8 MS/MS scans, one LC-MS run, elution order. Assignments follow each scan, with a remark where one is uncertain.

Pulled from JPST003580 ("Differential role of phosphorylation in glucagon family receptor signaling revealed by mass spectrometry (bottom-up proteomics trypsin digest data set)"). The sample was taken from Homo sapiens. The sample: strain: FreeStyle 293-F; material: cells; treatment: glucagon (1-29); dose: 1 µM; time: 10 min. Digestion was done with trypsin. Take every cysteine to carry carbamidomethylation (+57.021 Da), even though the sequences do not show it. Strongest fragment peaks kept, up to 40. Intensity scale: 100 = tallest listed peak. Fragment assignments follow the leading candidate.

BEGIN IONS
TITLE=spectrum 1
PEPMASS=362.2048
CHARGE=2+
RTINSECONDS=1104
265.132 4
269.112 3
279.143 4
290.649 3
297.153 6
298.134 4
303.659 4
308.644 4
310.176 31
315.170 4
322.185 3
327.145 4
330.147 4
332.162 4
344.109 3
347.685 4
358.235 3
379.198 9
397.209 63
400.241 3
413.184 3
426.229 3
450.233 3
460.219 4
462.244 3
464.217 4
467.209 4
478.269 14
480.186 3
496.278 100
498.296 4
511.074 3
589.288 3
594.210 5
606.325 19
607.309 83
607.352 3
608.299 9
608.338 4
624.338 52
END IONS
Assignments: no assignments
Ranked matches: no reliable match

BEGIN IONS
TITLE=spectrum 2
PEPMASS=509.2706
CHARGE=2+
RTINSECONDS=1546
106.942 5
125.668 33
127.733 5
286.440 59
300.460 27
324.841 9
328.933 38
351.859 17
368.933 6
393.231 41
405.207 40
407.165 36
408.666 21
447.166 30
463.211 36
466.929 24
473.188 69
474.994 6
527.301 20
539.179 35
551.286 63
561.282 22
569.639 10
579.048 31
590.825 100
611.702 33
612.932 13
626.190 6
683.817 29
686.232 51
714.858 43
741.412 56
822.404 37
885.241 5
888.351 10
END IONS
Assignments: no assignments
Ranked matches: unassigned

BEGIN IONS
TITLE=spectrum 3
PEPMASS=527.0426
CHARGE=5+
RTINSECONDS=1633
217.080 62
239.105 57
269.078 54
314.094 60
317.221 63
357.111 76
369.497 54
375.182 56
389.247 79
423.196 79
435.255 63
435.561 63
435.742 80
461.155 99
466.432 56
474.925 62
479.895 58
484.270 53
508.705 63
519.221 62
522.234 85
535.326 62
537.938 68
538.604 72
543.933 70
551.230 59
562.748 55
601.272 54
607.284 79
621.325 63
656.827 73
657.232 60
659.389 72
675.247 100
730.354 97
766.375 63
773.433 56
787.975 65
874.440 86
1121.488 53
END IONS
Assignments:
- b(6), 675.25
- b(4), 461.16
- y(12)++, 730.35
- y(7)-H2O, 874.44
- int(PAVSHD), 607.28
- y(3), 389.25
- b(3)-H2O, 314.09
- b(6)-H2O, 657.23
Ranked matches: {"DSEEDVVETPAVSHDEHTHQEIK": 0.60, "another sequence or form": 0.40}

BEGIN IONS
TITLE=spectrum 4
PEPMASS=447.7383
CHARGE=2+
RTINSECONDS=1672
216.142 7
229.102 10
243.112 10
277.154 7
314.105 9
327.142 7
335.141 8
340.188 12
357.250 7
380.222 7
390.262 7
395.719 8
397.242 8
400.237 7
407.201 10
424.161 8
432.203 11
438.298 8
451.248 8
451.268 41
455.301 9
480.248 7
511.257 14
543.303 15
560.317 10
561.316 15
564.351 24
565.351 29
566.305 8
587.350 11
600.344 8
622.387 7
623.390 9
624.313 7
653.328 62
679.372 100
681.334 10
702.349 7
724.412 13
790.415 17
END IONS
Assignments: no assignments
Ranked matches: unidentified

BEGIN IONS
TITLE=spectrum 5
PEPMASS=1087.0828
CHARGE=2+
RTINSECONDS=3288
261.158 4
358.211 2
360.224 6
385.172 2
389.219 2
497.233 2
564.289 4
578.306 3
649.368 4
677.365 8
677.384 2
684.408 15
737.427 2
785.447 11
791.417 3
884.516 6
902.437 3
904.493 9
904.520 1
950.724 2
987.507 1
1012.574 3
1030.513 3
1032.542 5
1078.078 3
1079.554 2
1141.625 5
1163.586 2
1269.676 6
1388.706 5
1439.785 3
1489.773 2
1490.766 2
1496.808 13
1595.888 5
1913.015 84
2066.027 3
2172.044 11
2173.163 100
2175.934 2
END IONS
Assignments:
- parent, 2173.16
- b(20), 1913.02
- y(7), 684.41
- y(16), 1496.81
- y(8), 785.45
- b(9), 904.49
- b(6), 677.37
- y(13), 1269.68
- y(3), 360.22
- y(9), 884.52
- b(14), 1388.71
- y(17), 1595.89
- b(10), 1032.54
- y(12), 1141.63
- b(2), 261.16
- a(6), 649.37
- y(11), 1012.57
- parent-H2O++, 1078.08
- y(15), 1439.79
- b(5), 578.31
- b(8), 791.42
- b(15) isotope, 1490.77
- b(15), 1489.77
- b(3), 358.21
Ranked matches: {"FLPGYVGGIQEGAVTPAGVVNK": 0.99}
Modifications: none | Calculated monoisotopic mass: 2172.1579 Da | Error: -3.2 ppm | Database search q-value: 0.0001 | Organism: Homo sapiens

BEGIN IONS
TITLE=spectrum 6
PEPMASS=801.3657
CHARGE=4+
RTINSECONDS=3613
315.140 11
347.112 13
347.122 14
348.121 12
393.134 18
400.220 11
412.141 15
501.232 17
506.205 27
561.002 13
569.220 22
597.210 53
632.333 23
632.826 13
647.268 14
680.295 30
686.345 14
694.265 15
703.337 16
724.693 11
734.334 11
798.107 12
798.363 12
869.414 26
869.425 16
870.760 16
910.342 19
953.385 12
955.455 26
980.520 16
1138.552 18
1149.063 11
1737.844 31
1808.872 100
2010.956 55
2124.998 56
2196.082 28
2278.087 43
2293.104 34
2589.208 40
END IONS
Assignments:
- y(14), 1808.87
- y(17), 2125.00
- y(16), 2010.96
- b(4), 597.21
- y(22)-NH3, 2589.21
- y(19), 2293.10
- y(13), 1737.84
- y(18), 2196.08
- y(15)++, 955.46
- y(13)++, 869.41
- y(9)++, 632.33
- a(4), 569.22
- b(7), 910.34
- y(19)-NH3++, 1138.55
- y(7), 980.52
- b(5), 694.27
- int(TANI), 400.22
Ranked matches: {"YSCWPDTPANTTANISCPWYLPWHHK": 0.90}
Modifications: only the fixed ones | Calculated monoisotopic mass: 3201.4225 Da | Error: +3.5 ppm | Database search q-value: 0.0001 | Organism: Homo sapiens

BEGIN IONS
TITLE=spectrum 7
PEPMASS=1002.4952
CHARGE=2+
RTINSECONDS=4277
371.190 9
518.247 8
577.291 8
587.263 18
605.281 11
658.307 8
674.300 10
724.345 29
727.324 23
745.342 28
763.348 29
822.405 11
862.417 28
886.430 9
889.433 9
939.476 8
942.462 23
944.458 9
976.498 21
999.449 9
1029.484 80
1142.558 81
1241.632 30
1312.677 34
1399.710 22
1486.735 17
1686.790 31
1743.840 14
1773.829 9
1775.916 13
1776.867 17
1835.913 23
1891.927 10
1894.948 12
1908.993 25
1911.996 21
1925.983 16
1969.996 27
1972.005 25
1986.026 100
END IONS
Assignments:
- y(9), 1142.56
- y(8), 1029.48
- y(11), 1312.68
- y(10), 1241.63
- y(5), 724.35
- b(8), 763.35
- b(9), 862.42
- b(8)-H2O, 745.34
- y(7), 942.46
- y(12), 1399.71
- b(6)-H2O, 587.26
- y(13), 1486.74
- b(6), 605.28
- b(7)-H2O, 674.30
- b(4)-H2O, 371.19
- b(5), 518.25
Ranked matches: {"TSSLESSAVISAFFECLR": 0.90}
Modifications: only the fixed ones | Calculated monoisotopic mass: 2002.9670 Da | Error: +4.4 ppm | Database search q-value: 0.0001 | Organism: Homo sapiens

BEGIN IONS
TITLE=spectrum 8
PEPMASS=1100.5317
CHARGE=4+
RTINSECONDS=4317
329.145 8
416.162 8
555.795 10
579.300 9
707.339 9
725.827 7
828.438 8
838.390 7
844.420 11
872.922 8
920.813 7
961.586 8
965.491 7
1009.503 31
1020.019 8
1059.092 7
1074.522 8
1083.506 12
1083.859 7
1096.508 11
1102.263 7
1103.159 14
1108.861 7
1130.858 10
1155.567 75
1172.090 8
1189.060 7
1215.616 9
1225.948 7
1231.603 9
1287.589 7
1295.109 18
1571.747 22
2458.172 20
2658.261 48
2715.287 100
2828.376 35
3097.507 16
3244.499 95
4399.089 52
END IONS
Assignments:
- y(24), 2715.29
- parent, 4399.09
- y(23), 2658.26
- y(25), 2828.38
- b(9), 1009.50
- b(14), 1571.75
- y(21), 2458.17
- b(28), 3097.51
- y(30)+++, 1130.86
- b(12)++, 707.34
- int(PCSA), 416.16
- b(3), 329.15
- y(20)++, 1172.09
- y(7), 838.39
Ranked matches: {"DNVPFHSLVFPCSALGAEDNYTLVSHLIATEYLNYEDGK": 0.90}
Modifications: only the fixed ones | Calculated monoisotopic mass: 4398.0791 Da | Error: +4.2 ppm | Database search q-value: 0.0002 | Organism: Homo sapiens